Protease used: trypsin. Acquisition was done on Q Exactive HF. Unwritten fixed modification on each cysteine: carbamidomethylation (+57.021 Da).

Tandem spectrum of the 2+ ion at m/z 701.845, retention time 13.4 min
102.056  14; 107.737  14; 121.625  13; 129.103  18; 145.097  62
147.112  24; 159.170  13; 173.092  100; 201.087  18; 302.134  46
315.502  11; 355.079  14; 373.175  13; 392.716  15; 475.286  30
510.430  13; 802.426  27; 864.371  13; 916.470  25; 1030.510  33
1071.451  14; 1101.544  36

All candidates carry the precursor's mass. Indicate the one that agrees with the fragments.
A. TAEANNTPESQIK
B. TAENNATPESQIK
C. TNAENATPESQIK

Option: A; peptide: TAEANNTPESQIK. The b and y ion matches total 9 for A, 6 for B and 3 for C.

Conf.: near certain
Ion assignments:
102.06: imm(E)
129.10: y1-18
145.10: a2
147.11: y1
173.09: b2
201.09: int. AE
302.13: b3
373.18: b4
392.72: y7-18^2+
475.29: y4
802.43: y7
916.47: y8
1030.51: y9
1101.54: y10